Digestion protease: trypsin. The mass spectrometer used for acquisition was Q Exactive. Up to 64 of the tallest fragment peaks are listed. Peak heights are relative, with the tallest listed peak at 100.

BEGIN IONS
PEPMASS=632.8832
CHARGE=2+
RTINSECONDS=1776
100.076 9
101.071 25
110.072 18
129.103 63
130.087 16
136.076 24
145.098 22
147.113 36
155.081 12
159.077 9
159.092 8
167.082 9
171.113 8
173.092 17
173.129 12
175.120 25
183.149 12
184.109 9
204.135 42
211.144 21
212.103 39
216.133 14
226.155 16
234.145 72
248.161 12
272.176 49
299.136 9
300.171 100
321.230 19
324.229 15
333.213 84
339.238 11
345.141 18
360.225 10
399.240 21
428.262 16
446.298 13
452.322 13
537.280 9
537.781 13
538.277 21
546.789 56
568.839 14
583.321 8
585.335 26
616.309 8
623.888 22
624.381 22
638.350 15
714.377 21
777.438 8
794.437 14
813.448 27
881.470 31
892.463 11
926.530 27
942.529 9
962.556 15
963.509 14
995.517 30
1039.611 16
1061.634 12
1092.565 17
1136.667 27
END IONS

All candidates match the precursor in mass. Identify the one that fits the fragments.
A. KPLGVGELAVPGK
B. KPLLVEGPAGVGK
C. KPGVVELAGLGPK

KPLLVEGPAGVGK, option B.

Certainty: very strong, 99%
What each peak is:
  129.10 y1-H2O+
  130.09 y1-NH3+
  147.11 y1+
  204.14 y2+
  226.16 b2+
  321.23 b3-H2O+
  324.23 int(PLL)
  339.24 b3+
  360.23 y4+
  452.32 b4+
  568.84 y12++
  585.34 y7+
  714.38 y8+
  813.45 y9+
  926.53 y10+
  962.56 b10+
  1039.61 y11+
  1061.63 b11+
  1136.67 y12+